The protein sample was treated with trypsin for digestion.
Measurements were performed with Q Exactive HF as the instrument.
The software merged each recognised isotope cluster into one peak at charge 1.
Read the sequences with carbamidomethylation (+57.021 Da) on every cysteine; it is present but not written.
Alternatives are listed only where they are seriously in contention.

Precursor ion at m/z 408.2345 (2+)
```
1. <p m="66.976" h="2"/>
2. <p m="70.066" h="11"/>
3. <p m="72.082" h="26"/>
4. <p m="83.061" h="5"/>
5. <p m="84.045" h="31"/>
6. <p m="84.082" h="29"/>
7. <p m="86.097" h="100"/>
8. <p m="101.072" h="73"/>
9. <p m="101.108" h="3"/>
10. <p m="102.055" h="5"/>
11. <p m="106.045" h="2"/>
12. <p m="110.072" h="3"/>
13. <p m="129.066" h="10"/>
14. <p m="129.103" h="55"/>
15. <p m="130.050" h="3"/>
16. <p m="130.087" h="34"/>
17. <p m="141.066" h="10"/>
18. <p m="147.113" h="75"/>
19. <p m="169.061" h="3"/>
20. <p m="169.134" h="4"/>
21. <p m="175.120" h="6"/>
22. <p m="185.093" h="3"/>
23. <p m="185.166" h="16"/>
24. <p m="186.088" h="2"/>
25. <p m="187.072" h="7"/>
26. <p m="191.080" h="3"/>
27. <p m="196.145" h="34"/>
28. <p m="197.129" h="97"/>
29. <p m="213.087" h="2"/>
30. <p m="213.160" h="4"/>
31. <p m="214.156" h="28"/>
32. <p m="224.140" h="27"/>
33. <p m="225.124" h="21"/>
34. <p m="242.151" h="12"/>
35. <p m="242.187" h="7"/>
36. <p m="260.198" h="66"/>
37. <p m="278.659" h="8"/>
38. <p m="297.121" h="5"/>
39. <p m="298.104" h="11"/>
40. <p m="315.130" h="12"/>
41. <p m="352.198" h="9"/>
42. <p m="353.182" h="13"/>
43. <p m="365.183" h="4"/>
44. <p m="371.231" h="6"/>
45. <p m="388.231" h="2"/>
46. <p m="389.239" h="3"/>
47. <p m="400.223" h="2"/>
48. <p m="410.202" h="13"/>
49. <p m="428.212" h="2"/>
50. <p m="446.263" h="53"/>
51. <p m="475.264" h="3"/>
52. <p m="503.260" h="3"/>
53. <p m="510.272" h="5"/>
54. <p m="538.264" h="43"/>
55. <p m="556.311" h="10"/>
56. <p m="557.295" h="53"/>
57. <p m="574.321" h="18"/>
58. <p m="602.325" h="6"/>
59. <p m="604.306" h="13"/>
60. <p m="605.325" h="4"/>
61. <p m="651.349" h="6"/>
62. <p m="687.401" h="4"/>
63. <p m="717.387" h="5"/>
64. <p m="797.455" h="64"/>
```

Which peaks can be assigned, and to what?
147.113 is y1, 260.198 is y2, 389.239 is y3, 446.263 is y4, 574.321 is y5, 687.401 is y6, 242.151 is b2, 129.103 is y1-H2O, 130.087 is y1-NH3, 242.187 is y2-H2O, 371.231 is y3-H2O, 556.311 is y5-H2O, 557.295 is y5-NH3, 278.659 is y5-H2O++, 224.140 is b2-H2O, 225.124 is b2-NH3, 352.198 is b3-H2O, 353.182 is b3-NH3, 410.202 is b4-NH3, 538.264 is b5-H2O, 651.349 is b6-H2O, 101.072 is a1, 214.156 is a2, 169.061 is internal-GE-H2O, 186.088 is internal-QG, 187.072 is internal-GE, 297.121 is internal-QGE-H2O, 315.130 is internal-QGE, 84.045 is E-H2O immonium, 84.082 is K-NH3 immonium, 86.097 is L/I immonium, 101.108 is K immonium, 102.055 is E immonium

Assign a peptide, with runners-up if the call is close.
QLQGELK
Probability: 99%

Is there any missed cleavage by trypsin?
Count: 0.